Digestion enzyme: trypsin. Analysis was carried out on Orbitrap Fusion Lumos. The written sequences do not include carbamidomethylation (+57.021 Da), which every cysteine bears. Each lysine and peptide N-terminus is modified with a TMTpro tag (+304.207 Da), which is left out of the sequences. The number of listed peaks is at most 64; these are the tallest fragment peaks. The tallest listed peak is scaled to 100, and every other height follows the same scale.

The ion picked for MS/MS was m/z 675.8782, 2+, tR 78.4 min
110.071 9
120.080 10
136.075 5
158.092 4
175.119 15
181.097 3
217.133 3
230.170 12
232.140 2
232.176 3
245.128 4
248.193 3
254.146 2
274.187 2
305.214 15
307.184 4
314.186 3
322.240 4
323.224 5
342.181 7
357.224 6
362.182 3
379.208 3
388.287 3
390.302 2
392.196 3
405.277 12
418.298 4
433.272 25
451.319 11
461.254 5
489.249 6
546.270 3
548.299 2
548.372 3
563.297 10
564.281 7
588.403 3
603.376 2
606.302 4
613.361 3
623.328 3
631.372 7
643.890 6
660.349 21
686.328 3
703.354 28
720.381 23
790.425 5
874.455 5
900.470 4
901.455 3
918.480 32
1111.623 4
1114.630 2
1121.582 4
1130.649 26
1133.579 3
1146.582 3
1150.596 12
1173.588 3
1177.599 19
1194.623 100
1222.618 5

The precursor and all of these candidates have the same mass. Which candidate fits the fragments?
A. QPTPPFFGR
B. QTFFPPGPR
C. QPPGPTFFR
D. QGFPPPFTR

Result: A, QPTPPFFGR. Matches among the b and y ions: 8 for A, 3 for B, 3 for C and 3 for D.

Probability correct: 99%
Assigned peaks:
m/z 175.119: y1
m/z 232.140: y2
m/z 379.208: y3
m/z 623.328: y5
m/z 720.381: y6
m/z 918.480: y8
m/z 433.272: b1
m/z 631.372: b3
m/z 158.092: y1-NH3
m/z 362.182: y3-NH3
m/z 606.302: y5-NH3
m/z 703.354: y6-NH3
m/z 900.470: y8-H2O
m/z 901.455: y8-NH3
m/z 613.361: b3-H2O
m/z 405.277: a1
m/z 603.376: a3
m/z 342.181: internal PPF
m/z 392.196: internal PFF
m/z 489.249: internal PPFF
m/z 546.270: internal PPFFG
m/z 120.080: immonium F
m/z 305.214: cleaved tag